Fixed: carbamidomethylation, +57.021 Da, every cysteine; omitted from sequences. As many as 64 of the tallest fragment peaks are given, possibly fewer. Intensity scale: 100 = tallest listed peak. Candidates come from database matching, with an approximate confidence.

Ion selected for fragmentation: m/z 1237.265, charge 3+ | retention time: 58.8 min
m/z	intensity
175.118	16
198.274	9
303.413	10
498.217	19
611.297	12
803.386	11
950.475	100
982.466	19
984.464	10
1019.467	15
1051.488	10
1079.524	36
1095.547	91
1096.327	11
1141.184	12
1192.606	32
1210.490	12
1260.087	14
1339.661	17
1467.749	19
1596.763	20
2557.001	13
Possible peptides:
* [-17.0265]-QLLAHGYSEIPEEATYTNIEQFLEPLELCYR | fairly high
Modifications: cyclisation to pyroglutamate on the N-terminus
Elemental formula: C168H249N39O54S
Calculated mass: 3708.7658 Da
Bond coverage: 11 of 30
Measured neutral mass: 3708.773 Da
Order not fixed by the main ion series: Q1-E9, E12-I19, F22-L23, P25-E27, C29-Y30
Annotated peaks:
175.118	16	y(1)
198.274	9	?
303.413	10	?
498.217	19	y(3)
611.297	12	y(4)
803.386	11	b(15)-NH3^2
950.475	100	y(7)
982.466	19	b(9)
984.464	10	?
1019.467	15	?
1051.488	10	?
1079.524	36	y(8)
1095.547	91	b(10)
1096.327	11	?
1141.184	12	?
1192.606	32	b(11)
1210.490	12	?
1260.087	14	?
1339.661	17	y(10)
1467.749	19	y(11)
1596.763	20	y(12)
2557.001	13	?

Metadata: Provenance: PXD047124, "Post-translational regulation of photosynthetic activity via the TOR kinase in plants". Sample organism: Nicotiana benthamiana. Recorded for this sample: material: leaf; treatment: biotin labelling; time: 2 h; extract: streptavidin enrichment of biotinylated proteins. Digestion enzyme: trypsin. Acquired on Q Exactive with HCD.